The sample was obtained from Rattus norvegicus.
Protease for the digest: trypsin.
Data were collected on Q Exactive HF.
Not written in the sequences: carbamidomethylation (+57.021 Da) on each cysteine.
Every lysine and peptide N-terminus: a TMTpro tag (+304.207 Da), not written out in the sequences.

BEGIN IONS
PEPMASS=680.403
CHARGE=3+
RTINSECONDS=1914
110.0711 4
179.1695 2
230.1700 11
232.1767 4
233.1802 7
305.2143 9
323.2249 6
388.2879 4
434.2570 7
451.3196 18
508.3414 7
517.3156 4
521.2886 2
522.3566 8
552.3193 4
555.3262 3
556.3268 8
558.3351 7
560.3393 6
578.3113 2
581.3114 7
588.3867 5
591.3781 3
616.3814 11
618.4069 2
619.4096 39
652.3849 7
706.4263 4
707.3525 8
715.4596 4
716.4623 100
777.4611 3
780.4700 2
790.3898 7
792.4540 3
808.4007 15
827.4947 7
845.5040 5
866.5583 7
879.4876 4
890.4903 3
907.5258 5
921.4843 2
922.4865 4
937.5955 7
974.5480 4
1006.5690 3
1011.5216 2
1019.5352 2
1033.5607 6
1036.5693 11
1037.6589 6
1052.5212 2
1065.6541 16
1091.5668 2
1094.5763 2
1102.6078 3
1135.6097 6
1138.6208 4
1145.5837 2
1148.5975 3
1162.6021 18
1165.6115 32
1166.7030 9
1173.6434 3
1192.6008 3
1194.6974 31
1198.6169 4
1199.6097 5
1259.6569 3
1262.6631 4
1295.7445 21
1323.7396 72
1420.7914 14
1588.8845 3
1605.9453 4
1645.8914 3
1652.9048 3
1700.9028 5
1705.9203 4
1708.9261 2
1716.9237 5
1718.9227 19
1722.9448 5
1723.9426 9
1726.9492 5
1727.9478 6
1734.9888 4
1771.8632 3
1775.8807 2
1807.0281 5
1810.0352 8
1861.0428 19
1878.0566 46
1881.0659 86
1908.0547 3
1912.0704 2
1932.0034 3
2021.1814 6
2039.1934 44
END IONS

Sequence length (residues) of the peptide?
Residue count: 10.

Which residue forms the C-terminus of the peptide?
K, that is, lysine.

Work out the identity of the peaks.
y1+ +K 451.32 | y2+ +A 522.36 | y3+ +P 619.41 | y4+ +P 716.46 | y5+ +E 845.50 | y6+ +E 974.55 | y7+ +Q 1102.61 | y8+ +A 1173.64 | y9+ +K 1605.95 | b1+ +E 434.26 | b2+ +K 866.56 | b3+ +A 937.60 | b4+ +Q 1065.65 | b5+ +E 1194.70 | b6+ +E 1323.74 | b7+ +P 1420.79 | b9+ +PA 1588.88 | y5-H2O+ 827.49 | a4+ 1037.66 | a5+ 1166.70 | a6+ 1295.74 | precursor+ 2039.19 | intact tag 305.21

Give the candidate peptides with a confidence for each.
{"EKAQEEPPAK": 0.99}

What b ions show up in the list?
b1, b2, b3, b4, b5, b6, b7 and b9.